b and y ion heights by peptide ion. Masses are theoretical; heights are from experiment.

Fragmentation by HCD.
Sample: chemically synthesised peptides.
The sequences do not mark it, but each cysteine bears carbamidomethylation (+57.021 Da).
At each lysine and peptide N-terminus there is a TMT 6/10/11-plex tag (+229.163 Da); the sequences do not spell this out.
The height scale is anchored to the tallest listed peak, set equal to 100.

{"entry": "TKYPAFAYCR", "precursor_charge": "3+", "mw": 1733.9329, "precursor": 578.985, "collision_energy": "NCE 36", "mass": [175.119, 331.218, 335.150, 344.742, 426.273, 474.800, 498.213, 510.318, 569.250, 583.852, 619.371, 700.903, 702.868, 716.318, 787.356, 884.408, 1047.472], "relInt": [84, 12, 6, 46, 72, 11, 6, 67, 17, 77, 100, 26, 13, 24, 20, 88, 20], "ann": ["y(1)", "b(1)", "y(2)", "b(2)²⁺", "b(3)²⁺", "b(4)²⁺", "y(3)", "b(5)²⁺", "y(4)", "b(6)²⁺", "b(7)²⁺", "b(8)²⁺", "y(9)²⁺", "y(5)", "y(6)", "y(7)", "y(8)"]}

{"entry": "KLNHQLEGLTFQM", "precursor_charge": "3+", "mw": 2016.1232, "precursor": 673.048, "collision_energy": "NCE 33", "mass": [150.058, 278.117, 407.781, 425.185, 476.311, 540.340, 587.428, 596.882, 661.403, 689.914, 700.512, 746.456, 796.980, 814.555, 870.514, 934.543, 951.614, 1079.673], "relInt": [14, 16, 2, 3, 21, 59, 4, 43, 49, 100, 2, 65, 38, 4, 5, 2, 4, 1], "ann": ["y(1)", "y(2)", "b(3)²⁺", "y(3)", "b(4)²⁺", "b(5)²⁺", "b(1)", "b(6)²⁺", "b(7)²⁺", "b(8)²⁺", "b(2)", "b(9)²⁺", "b(10)²⁺", "b(3)", "b(11)²⁺", "b(12)²⁺", "b(4)", "b(5)"]}

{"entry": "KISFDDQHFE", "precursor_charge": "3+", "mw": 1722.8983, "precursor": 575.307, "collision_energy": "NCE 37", "mass": [148.060, 294.218, 295.129, 350.760, 394.276, 432.188, 467.810, 525.323, 582.837, 587.428, 646.866, 700.512, 1049.640, 1164.667, 1292.725], "relInt": [4, 7, 8, 8, 6, 4, 4, 25, 100, 4, 54, 2, 2, 4, 2], "ann": ["y(1)", "b(1)²⁺", "y(2)", "b(2)²⁺", "b(3)²⁺", "y(3)", "b(4)²⁺", "b(5)²⁺", "b(6)²⁺", "b(1)", "b(7)²⁺", "b(2)", "b(5)", "b(6)", "b(7)"]}

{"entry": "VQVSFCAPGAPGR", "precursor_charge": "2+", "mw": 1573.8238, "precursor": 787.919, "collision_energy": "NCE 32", "mass": [175.119, 232.140, 329.193, 329.239, 400.230, 457.297, 554.305, 556.366, 625.342, 643.398, 785.372, 790.466, 932.441, 950.497, 1019.473, 1021.534, 1118.541, 1175.608, 1246.600], "relInt": [30, 1, 41, 89, 8, 82, 51, 44, 19, 32, 19, 19, 19, 33, 66, 56, 39, 14, 100], "ann": ["y(1)", "y(2)", "y(3)", "b(1)", "y(4)", "b(2)", "y(6)", "b(3)", "y(7)", "b(4)", "y(8)", "b(5)", "y(9)", "b(6)", "y(10)", "b(7)", "y(11)", "b(9)", "y(12)"]}

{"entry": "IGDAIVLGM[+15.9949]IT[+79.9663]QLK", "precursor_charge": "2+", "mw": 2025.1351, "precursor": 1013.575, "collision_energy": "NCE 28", "mass": [343.254, 376.276, 400.276, 489.360, 515.303, 586.340, 617.418, 699.424, 798.492, 911.576, 968.598, 1327.726, 1511.847, 1650.874], "relInt": [19, 60, 6, 22, 100, 31, 50, 50, 46, 59, 13, 9, 16, 7], "ann": ["b(1)", "y(1)", "b(2)", "y(2)", "b(3)", "b(4)", "y(3)", "b(5)", "b(6)", "b(7)", "b(8)", "y(9)", "y(11)", "b(13)"]}

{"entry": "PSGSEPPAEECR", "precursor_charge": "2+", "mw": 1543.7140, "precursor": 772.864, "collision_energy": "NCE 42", "mass": [175.119, 335.150, 381.166, 414.255, 464.192, 471.276, 558.308, 593.235, 664.272, 687.351, 761.325, 784.404, 858.377, 952.494, 987.420, 1074.452, 1081.536, 1131.474, 1218.505], "relInt": [30, 52, 3, 10, 23, 13, 25, 6, 5, 79, 11, 10, 100, 8, 3, 3, 7, 8, 7], "ann": ["y(1)", "y(2)", "y(6)²⁺", "b(2)", "y(3)", "b(3)", "b(4)", "y(4)", "y(5)", "b(5)", "y(6)", "b(6)", "y(7)", "b(8)", "y(8)", "y(9)", "b(9)", "y(10)", "y(11)"]}

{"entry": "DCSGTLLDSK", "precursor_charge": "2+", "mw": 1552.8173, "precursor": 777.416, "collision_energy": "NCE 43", "mass": [345.197, 376.276, 463.308, 505.228, 578.335, 592.260, 649.281, 691.419, 750.329, 804.503, 863.413, 962.572, 976.497, 1091.524], "relInt": [62, 31, 100, 23, 21, 17, 27, 13, 51, 7, 29, 4, 8, 23], "ann": ["b(1)", "y(1)", "y(2)", "b(2)", "y(3)", "b(3)", "b(4)", "y(4)", "b(5)", "y(5)", "b(6)", "y(7)", "b(7)", "b(8)"]}

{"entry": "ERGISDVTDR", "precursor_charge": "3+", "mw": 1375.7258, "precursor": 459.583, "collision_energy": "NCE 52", "mass": [175.119, 258.161, 286.671, 290.146, 343.213, 359.213, 386.729, 391.194, 444.243, 490.262, 572.335, 605.289, 692.321, 862.427, 887.478], "relInt": [100, 15, 7, 10, 1, 17, 5, 12, 44, 21, 3, 4, 5, 3, 3], "ann": ["y(1)", "b(2)²⁺", "b(3)²⁺", "y(2)", "b(4)²⁺", "b(1)", "b(5)²⁺", "y(3)", "b(6)²⁺", "y(4)", "b(3)", "y(5)", "y(6)", "y(8)", "b(6)"]}

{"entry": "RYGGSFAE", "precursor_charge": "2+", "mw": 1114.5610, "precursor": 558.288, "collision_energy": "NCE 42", "mass": [148.060, 219.098, 332.192, 366.166, 375.708, 386.271, 449.243, 484.761, 606.356, 663.378, 730.304, 750.410, 897.478, 968.515], "relInt": [100, 56, 13, 2, 71, 16, 57, 21, 3, 9, 2, 34, 19, 3], "ann": ["y(1)", "y(2)", "b(4)²⁺", "y(3)", "b(5)²⁺", "b(1)", "b(6)²⁺", "b(7)²⁺", "b(3)", "b(4)", "y(7)", "b(5)", "b(6)", "b(7)"]}

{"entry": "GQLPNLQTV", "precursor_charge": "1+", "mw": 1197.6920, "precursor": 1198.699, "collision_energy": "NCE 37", "mass": [287.192, 415.250, 528.334, 625.387, 671.372, 739.430, 852.514, 980.573], "relInt": [18, 100, 45, 3, 2, 19, 6, 3], "ann": ["b(1)", "b(2)", "b(3)", "b(4)", "y(6)", "b(5)", "b(6)", "b(7)"]}

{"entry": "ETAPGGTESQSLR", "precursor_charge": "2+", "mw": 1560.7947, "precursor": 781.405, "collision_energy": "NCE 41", "mass": [175.119, 288.203, 359.213, 375.235, 460.260, 503.294, 516.259, 531.298, 590.326, 628.350, 685.372, 719.368, 742.393, 820.416, 843.441, 877.437, 934.459, 972.484, 1031.512, 1059.516, 1102.549, 1187.574, 1203.596, 1274.606, 1387.690], "relInt": [55, 9, 82, 10, 85, 44, 5, 95, 45, 4, 11, 5, 18, 4, 17, 8, 18, 21, 100, 10, 28, 6, 42, 5, 10], "ann": ["y(1)", "y(2)", "b(1)", "y(3)", "b(2)", "y(4)", "y(10)²⁺", "b(3)", "y(5)", "b(4)", "b(5)", "y(6)", "b(6)", "y(7)", "b(7)", "y(8)", "y(9)", "b(8)", "y(10)", "b(9)", "y(11)", "b(10)", "y(12)", "b(11)", "b(12)"]}

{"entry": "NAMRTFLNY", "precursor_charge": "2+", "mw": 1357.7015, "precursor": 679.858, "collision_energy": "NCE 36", "mass": [182.081, 296.124, 344.213, 351.700, 402.223, 415.250, 475.758, 532.300, 546.291, 589.321, 702.392, 813.425, 944.466, 950.508, 1015.503, 1063.592], "relInt": [23, 30, 43, 30, 20, 50, 36, 57, 59, 100, 7, 11, 21, 21, 52, 16], "ann": ["y(1)", "y(2)", "b(1)", "b(4)²⁺", "b(5)²⁺", "b(2)", "b(6)²⁺", "b(7)²⁺", "b(3)", "b(8)²⁺", "b(4)", "y(6)", "y(7)", "b(6)", "y(8)", "b(7)"]}

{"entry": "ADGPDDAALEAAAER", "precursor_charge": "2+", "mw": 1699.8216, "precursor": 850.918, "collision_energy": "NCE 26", "mass": [175.119, 301.207, 304.162, 375.199, 416.234, 446.236, 473.256, 517.273, 646.315, 685.335, 759.400, 800.362, 871.399, 901.474, 942.437, 1016.501, 1055.521, 1184.563, 1228.580, 1255.600, 1285.602, 1326.637, 1397.675, 1400.629, 1526.717], "relInt": [27, 15, 2, 3, 100, 3, 8, 20, 4, 31, 2, 41, 4, 38, 7, 17, 3, 7, 3, 1, 27, 2, 1, 3, 3], "ann": ["y(1)", "b(1)", "y(2)", "y(3)", "b(2)", "y(4)", "b(3)", "y(5)", "y(6)", "b(5)", "y(7)", "b(6)", "b(7)", "y(9)", "b(8)", "y(10)", "b(9)", "b(10)", "y(12)", "b(11)", "y(13)", "b(12)", "b(13)", "y(14)", "b(14)"]}

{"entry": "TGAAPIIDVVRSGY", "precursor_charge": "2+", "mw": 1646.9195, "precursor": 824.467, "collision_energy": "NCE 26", "mass": [182.081, 326.135, 331.218, 388.239, 459.276, 482.236, 530.314, 581.304, 661.903, 680.373, 705.419, 733.930, 740.450, 795.400, 853.534, 908.484, 968.561, 1118.620, 1166.698, 1189.658, 1260.695, 1317.716], "relInt": [3, 3, 30, 10, 35, 6, 90, 5, 44, 100, 12, 11, 12, 7, 8, 4, 57, 30, 4, 7, 3, 7], "ann": ["y(1)", "y(3)", "b(1)", "b(2)", "b(3)", "y(4)", "b(4)", "y(5)", "b(11)²⁺", "y(6)", "b(12)²⁺", "b(13)²⁺", "b(6)", "y(7)", "b(7)", "y(8)", "b(8)", "y(10)", "b(10)", "y(11)", "y(12)", "y(13)"]}